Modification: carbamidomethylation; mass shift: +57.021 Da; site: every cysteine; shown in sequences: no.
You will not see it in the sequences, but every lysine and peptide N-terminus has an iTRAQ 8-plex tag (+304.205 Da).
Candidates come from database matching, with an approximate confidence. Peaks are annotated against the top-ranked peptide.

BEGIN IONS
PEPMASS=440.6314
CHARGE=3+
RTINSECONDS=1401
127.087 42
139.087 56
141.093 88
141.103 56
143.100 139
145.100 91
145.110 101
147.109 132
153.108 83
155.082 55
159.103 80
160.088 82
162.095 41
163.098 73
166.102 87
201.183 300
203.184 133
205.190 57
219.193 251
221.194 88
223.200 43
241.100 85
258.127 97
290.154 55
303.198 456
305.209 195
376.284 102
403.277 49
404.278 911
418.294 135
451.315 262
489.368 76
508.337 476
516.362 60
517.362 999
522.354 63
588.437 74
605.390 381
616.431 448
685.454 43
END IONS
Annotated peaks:
ion	m/z
internal PG-CO	127.087
internal PG	155.082
y3++	303.198
whole tag	305.209
a1	376.284
b1	404.278
y1	451.315
a2	489.368
y2	508.337
b2	517.362
a3	588.437
y3	605.390
b3	616.431
Top hit: VIVVPGK [0.98]
Molecular formula: C48[13C]14H110N14[15N]2O14
Theoretical neutral mass: 1318.8798 Da
Intensity explained: 64%
Cleavages seen: 6 of 6
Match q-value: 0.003
From protein: Leucine--tRNA ligase (leuS, B0JTS8)
Protein's organism: Microcystis aeruginosa
Residues whose order the peaks leave open: none

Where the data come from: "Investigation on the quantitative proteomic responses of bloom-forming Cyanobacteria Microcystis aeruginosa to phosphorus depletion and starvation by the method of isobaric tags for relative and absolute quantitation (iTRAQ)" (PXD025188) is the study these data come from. Organism of origin: Microcystis aeruginosa. Sample details: strain: FACHB-905; material: cells; medium: BG-11 with varied phosphorus; time: 7 days; mixed conditions: phosphorus 5.4 mg/L (2 replicates), 0.054 mg/L (3 replicates), 0 mg/L (3 replicates); fraction: SCX fraction 6. For digestion, trypsin was used. Instrument used: Q Exactive HF. Fragmentation used: HCD.